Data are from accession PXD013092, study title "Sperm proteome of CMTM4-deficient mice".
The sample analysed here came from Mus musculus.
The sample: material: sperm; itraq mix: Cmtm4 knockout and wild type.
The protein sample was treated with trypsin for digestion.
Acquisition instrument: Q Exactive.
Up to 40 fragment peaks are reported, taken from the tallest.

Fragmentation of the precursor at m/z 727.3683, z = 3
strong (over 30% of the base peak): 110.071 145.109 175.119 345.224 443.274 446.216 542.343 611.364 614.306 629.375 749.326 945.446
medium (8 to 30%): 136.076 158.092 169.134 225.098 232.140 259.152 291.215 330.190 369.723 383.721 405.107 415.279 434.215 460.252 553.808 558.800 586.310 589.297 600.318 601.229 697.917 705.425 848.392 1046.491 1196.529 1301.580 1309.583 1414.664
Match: [iTRAQ4plex]-NALVSHLDGT[Dehydrated]TPVC[Carbamidomethyl]EDIGR (low, 45%) / [iTRAQ4plex]-NALVSHLD[Dehydrated]GTTPVC[Carbamidomethyl]EDIGR (low, 40%)
Taxon: Mus musculus
Precursor neutral mass: 2179.083 Da
Assignments (best match):
175.119 → y1
232.140 → y2
345.224 → y3
460.252 → y4
589.297 → y5
749.326 → y6
848.392 → y7
945.446 → y8
1046.491 → y9
1301.580 → y12
1414.664 → y13
259.152 → b1
330.190 → b2
443.274 → b3
542.343 → b4
629.375 → b5
383.721 → b6^2
158.092 → y1-17
611.364 → b5-18
558.800 → b10-18^2
415.279 → a3
225.098 → int SH
405.107 → int C[Carbamidomethyl]ED
601.229 → int PVC[Carbamidomethyl]ED
110.071 → imm(H)
145.109 → tag ion